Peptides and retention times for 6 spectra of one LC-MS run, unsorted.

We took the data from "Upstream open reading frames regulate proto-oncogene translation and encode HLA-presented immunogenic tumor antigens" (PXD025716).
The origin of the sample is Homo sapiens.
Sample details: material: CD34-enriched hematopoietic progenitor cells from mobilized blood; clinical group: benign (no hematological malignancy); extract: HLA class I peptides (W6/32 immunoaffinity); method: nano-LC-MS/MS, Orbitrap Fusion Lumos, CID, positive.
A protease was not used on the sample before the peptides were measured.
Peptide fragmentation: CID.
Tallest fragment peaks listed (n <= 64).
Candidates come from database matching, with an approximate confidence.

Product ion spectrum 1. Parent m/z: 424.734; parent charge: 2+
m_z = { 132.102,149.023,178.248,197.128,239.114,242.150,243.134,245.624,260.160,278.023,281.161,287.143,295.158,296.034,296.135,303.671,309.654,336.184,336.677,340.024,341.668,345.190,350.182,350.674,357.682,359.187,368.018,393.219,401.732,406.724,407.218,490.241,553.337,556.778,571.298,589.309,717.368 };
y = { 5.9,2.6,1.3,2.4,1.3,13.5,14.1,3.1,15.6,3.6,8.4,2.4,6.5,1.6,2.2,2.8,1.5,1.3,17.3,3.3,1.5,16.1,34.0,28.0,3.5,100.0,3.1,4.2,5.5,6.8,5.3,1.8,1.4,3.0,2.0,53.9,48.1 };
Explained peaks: y_1 +L = 132.10 | y_2 +Q = 260.16 | y_5 +PPV = 553.34 | b_2 +TH = 239.11 | b_3 +G = 296.14 | b_5 +PP = 490.24 | b_5(2+) = 245.62 | b_6 +V = 589.31 | b_6(2+) = 295.16 | b_7 +Q = 717.37 | b_7(2+) = 359.19 | y_2-18 = 242.15 | y_2-17 = 243.13 | b_6-18 = 571.30 | b_7-18(2+) = 350.18 | b_7-17(2+) = 350.67 | int PV = 197.13
Possible sequences:
- THGPPVQL | 99%
Retention time: 33.8 min

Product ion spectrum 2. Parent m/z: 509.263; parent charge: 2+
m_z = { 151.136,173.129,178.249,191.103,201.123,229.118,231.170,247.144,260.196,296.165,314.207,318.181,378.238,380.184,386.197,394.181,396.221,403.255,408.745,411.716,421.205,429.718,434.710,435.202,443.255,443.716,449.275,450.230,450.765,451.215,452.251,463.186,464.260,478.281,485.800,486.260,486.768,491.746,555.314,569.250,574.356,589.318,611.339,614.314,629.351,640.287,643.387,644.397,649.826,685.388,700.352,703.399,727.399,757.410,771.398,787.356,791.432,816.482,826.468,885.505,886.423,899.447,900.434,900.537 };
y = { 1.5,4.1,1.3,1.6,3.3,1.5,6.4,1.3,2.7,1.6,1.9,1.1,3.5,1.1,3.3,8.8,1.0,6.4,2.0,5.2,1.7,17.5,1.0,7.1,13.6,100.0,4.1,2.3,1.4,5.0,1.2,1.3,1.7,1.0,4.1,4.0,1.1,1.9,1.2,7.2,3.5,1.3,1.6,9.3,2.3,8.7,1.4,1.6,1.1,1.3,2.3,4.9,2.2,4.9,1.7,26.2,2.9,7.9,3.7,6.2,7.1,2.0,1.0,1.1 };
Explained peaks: y_2 +VL = 231.17 | y_3 +F = 378.24 | y_4 +A = 449.28 | b_5 = 569.25 | b_6 +A = 640.29 | b_7 +F = 787.36 | b_7(2+) = 394.18 | b_8 +V = 886.42 | b_8(2+) = 443.72 | b_8-18(2+) = 434.71 | b_8-17(2+) = 435.20 | int FV = 247.14 | int VAF = 318.18
Possible sequences:
- NHM[+15.9949]AVAFVL | 99%
Probably co-isolated: SLVQGELVTA/2 at m/z 508.78, with y_2 = 191.10 | b_2 = 201.12 | y_4 = 403.26 | y_6 = 589.32 | b_6 = 614.31 | b_7 = 727.40 | b_8 = 826.47
Retention time: 56.6 min

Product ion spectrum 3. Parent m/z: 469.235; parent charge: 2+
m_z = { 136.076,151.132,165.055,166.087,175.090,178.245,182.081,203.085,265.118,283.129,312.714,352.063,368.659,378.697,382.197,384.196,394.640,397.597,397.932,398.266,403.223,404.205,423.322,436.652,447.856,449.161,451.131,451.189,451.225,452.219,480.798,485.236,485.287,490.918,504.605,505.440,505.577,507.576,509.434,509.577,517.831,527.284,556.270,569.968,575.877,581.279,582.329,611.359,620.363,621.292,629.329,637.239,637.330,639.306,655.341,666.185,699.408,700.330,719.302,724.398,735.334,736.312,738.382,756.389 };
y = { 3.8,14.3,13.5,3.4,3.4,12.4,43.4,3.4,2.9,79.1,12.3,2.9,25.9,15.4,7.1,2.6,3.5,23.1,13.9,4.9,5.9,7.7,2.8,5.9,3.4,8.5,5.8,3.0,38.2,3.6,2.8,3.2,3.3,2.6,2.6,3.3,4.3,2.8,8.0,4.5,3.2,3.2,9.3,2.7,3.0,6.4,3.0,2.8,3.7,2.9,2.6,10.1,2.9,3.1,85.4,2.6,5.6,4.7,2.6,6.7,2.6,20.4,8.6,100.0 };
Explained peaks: y_1 +Y = 182.08 | y_2 +T = 283.13 | y_3 +V = 382.20 | b_5 = 485.24 | b_6 +A = 556.27 | b_7 +V = 655.34 | b_8 +T = 756.39 | y_2-18 = 265.12 | y_6-18 = 621.29 | b_7-18 = 637.33 | b_8-18 = 738.38 | Imm-Y = 136.08
Possible sequences:
- QAVADAVTY | 99%
Retention time: 42.8 min

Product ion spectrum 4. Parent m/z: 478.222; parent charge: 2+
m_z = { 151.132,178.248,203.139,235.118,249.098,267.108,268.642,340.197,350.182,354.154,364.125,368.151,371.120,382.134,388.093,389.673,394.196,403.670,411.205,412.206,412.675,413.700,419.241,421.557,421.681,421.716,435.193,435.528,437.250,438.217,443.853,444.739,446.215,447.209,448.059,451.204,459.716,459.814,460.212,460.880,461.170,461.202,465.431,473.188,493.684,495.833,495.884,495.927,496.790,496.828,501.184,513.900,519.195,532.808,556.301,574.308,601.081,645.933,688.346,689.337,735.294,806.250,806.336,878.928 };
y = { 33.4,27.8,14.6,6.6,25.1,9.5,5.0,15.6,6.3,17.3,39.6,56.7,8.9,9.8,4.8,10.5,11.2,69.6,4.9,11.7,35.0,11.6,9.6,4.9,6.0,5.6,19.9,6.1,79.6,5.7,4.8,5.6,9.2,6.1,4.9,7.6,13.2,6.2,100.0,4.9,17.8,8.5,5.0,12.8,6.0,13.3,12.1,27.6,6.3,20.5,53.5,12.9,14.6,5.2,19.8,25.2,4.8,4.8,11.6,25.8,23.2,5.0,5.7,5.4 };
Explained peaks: y_2 +AL = 203.14 | y_3 +H = 340.20 | y_4 +P = 437.25 | y_5 +H = 574.31 | y_6 +D = 689.34 | y_7(2+) +H = 413.70 | b_2 +EH = 267.11 | b_3 +D = 382.13 | b_4 +H = 519.20 | b_7(2+) +PHA = 412.68 | y_4-18 = 419.24 | b_2-18 = 249.10 | b_3-18 = 364.13 | b_4-18 = 501.18 | b_6-18 = 735.29 | b_6-18(2+) = 368.15 | b_7-18 = 806.34 | b_7-18(2+) = 403.67 | int HP = 235.12
Possible sequences:
- EHDHPHAL | 99%
Retention time: 13.2 min

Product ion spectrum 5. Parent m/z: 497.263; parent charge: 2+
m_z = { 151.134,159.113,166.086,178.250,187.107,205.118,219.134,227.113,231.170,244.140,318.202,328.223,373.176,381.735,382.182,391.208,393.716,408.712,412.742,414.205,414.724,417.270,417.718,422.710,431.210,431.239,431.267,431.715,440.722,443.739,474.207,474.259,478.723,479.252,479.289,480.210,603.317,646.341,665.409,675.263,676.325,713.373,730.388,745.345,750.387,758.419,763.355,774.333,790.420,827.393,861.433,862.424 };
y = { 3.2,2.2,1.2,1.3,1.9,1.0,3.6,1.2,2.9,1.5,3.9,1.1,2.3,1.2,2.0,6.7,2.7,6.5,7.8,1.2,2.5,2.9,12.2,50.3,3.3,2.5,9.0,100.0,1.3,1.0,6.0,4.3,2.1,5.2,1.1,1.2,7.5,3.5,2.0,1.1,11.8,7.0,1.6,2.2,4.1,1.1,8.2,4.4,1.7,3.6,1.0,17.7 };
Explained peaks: y_2 +VL = 231.17 | y_3 +S = 318.20 | y_6 +PGM = 603.32 | y_7 +F = 750.39 | b_2 +SR = 244.14 | b_3 +F = 391.21 | b_6 +PGM = 676.33 | b_7 +S = 763.36 | b_7(2+) = 382.18 | b_8 +V = 862.42 | b_8(2+) = 431.72 | b_2-17 = 227.11 | b_7-18 = 745.35 | b_7-18(2+) = 373.18 | b_8-18(2+) = 422.71 | int SV-28 = 159.11 | int SV = 187.11
Possible sequences:
- SRFPGMSVL | 99%
Retention time: 56.4 min

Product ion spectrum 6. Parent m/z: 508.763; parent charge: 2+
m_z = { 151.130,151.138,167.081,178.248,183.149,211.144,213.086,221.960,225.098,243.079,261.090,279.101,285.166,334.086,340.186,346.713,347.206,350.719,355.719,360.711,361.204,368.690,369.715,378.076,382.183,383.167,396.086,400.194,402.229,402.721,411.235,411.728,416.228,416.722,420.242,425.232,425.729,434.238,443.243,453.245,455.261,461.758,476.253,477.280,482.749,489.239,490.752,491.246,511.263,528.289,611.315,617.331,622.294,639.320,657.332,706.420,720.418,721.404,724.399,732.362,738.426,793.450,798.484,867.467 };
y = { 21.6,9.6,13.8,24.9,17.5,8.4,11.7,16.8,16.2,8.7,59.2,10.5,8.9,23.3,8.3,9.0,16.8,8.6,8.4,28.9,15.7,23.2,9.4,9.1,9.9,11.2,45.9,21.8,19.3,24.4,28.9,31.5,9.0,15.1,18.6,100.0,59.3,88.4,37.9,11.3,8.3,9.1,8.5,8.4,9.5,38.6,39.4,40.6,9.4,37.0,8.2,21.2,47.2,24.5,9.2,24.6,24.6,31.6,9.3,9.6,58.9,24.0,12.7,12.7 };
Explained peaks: y_2 +EM = 279.10 | y_4 +PI = 489.24 | y_5 +K = 617.33 | y_6 +D = 732.36 | b_2 +QR = 285.17 | b_3 +D = 400.19 | b_4 +K = 528.29 | b_6 +PI = 738.43 | b_6(2+) = 369.72 | b_7 +E = 867.47 | b_7(2+) = 434.24 | y_2-18 = 261.09 | b_3-18 = 382.18 | b_3-17 = 383.17 | b_4-17 = 511.26 | b_6-18 = 720.42 | b_6-17 = 721.40 | b_6-18(2+) = 360.71 | b_6-17(2+) = 361.20 | b_7-18(2+) = 425.23 | b_7-17(2+) = 425.73 | int PI-28 = 183.15 | int PI = 211.14 | int PIE = 340.19
Possible sequences:
- QRDKPIEM | 99%
Probably co-isolated: SHSSVILKM[+15.9949]/2 at m/z 509.27, with b_2 = 225.10 | b_6 = 611.32 | y_6 = 706.42 | b_7 = 724.40 | y_7 = 793.45
Retention time: 17.8 min